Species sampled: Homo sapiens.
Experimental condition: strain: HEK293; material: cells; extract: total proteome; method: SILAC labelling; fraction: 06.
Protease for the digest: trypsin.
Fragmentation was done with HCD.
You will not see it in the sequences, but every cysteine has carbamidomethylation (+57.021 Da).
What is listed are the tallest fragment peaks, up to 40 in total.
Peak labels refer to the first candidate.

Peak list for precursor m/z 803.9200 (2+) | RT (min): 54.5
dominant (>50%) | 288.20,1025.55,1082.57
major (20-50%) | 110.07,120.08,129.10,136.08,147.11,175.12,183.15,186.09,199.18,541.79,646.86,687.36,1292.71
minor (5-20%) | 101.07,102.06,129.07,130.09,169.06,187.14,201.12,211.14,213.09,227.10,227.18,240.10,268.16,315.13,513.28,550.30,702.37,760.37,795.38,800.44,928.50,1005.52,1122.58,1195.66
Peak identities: [(175.12, "y1 +R"), (288.20, "y2 +L"), (550.30, "y4 +FD"), (687.36, "y5 +H"), (800.44, "y6 +L"), (928.50, "y8 +GA"), (1025.55, "y9 +P"), (513.28, "y9(2+)"), (1082.57, "y10 +G"), (541.79, "y10(2+)"), (1195.66, "y11 +L"), (1292.71, "y12 +P"), (646.86, "y12(2+)"), (186.09, "b2 +GQ"), (315.13, "b3 +E"), (702.37, "y13-H2O(2+)"), (169.06, "b2-NH3"), (129.07, "int(GA)"), (183.15, "int(PL-CO)"), (211.14, "int(PL)"), (227.10, "int(EP)"), (268.16, "int(PLG)"), (101.07, "imm. Q"), (102.06, "imm. E"), (110.07, "imm. H"), (120.08, "imm. F")]
Top candidate: GQEPLGPGALHFDLR
Probability: 0.99
Competing matches: n/a
Modifications: none | Calculated monoisotopic mass: 1605.8263 Da | Mass error: -0.6 ppm | Source protein: Ribosome quality control complex subunit TCF25 (TCF25, Q9BQ70) | Residues: 15-29 | Organism: Homo sapiens | Order taken from the database: G1-Q2, G8-A9, F12-D13